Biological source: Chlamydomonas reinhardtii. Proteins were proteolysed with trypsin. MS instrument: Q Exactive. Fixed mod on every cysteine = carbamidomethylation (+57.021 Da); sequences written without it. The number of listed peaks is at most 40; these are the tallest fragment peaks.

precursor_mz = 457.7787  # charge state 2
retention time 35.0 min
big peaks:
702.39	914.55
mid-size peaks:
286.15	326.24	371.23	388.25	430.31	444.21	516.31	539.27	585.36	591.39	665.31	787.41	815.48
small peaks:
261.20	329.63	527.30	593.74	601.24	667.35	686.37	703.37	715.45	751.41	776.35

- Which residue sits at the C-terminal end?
  Lysine, K.

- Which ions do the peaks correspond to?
  371.23 y3-NH3
388.25 y3
516.31 y4
527.30 b4
702.39 y5
751.41 b6-NH3
815.48 y6

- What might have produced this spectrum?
  VIWQQIK
Estimated probability: 98%
Other candidates: none found

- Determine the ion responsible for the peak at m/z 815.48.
  m/z 815.48 is labelled y6, which refers to the last 6 residues (IWQQIK), charge 1+.

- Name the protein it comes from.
  Isocitrate dehydrogenase [NADP] (CHLRE_04g214500v5, A0A2K3DTT8), residues 52 to 58.

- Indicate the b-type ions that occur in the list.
  b4.